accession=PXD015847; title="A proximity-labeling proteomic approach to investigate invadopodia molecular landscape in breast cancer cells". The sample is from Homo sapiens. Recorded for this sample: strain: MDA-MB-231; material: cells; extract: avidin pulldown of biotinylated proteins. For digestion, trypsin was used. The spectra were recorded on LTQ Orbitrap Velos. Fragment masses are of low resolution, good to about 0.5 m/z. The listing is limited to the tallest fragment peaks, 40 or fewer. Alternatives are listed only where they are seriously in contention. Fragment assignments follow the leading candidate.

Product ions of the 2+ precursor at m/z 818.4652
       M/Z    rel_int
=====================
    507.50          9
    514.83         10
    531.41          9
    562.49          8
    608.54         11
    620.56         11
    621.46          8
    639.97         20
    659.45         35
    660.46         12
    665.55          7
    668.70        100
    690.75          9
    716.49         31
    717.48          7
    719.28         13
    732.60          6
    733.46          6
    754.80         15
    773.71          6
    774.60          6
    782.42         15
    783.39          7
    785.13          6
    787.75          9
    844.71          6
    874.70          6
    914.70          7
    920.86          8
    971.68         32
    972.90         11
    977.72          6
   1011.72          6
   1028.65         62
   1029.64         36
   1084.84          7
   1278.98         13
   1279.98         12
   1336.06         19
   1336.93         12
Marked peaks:
562.49 → y6
659.45 → y7
844.71 → y8
1028.65 → y10
514.83 → y10^2+
1336.06 → y13
668.70 → y13^2+
719.28 → y14^2+
754.80 → y15^2+
608.54 → b6
977.72 → b9
914.70 → y9-17
1011.72 → y10-17
774.60 → b8-18
660.46 → y7 isotope
1029.64 → y10 isotope
1336.93 → y13 isotope
Proposed sequence: KATPPIPSK[Carbamidomethyl]PPGGFGK
How sure: possible, 55%
Other possibilities: none